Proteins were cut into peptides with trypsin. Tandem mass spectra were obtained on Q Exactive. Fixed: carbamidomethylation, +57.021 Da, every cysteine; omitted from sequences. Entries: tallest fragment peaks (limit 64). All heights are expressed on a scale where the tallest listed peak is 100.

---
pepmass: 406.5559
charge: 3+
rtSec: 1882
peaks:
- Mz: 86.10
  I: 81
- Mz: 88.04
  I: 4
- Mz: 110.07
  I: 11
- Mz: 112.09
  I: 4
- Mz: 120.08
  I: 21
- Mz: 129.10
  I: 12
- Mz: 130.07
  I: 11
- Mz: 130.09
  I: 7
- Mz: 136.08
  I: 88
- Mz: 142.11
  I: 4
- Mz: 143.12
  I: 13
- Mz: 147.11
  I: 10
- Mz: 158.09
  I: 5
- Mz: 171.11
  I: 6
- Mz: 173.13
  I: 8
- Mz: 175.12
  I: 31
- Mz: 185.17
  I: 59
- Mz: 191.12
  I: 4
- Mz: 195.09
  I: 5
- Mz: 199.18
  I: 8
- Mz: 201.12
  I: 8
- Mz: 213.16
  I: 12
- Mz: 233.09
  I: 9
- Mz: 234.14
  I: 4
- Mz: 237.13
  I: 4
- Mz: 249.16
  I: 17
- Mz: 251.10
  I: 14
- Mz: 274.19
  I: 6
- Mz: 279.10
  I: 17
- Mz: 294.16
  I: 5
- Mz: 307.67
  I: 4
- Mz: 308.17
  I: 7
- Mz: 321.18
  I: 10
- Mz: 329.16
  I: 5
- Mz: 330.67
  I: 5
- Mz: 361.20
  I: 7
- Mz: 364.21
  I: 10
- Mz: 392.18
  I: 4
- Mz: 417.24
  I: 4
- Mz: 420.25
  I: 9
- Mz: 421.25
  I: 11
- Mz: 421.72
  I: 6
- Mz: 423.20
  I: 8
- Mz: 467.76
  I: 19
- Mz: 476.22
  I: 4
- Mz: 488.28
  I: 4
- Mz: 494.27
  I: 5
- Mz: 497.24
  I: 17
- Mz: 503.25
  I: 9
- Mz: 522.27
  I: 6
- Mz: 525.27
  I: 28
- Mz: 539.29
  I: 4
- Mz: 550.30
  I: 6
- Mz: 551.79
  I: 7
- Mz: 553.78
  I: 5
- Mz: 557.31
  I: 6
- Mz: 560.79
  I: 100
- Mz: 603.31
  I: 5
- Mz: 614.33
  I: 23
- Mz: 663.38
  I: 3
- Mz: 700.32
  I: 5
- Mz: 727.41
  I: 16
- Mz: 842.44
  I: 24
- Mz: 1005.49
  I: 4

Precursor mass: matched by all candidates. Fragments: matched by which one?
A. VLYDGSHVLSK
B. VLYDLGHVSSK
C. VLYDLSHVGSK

Pick B, VLYDLGHVSSK. Matches among the b and y ions: 9 for A, 14 for B and 11 for C.

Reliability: secure, 99%
Peak annotations: y1 (147.11), y2 (234.14), y3 (321.18), y4 (420.25), y5 (557.31), y6 (614.33), y6++ (307.67), y7 (727.41), y7++ (364.21), y8 (842.44), y8++ (421.72), y9 (1005.49), y9++ (503.25), b2 (213.16), y1-H2O (129.10), y1-NH3 (130.09), y5-H2O (539.29), a2 (185.17), internal LG-CO (143.12), internal LG (171.11), internal GH (195.09), internal HV (237.13), internal YD-CO (251.10), internal YD (279.10), internal GHV (294.16), internal LGH (308.17), internal LYD (392.18), internal DLGH (423.20), L/I immonium (86.10), D immonium (88.04), H immonium (110.07), Y immonium (136.08)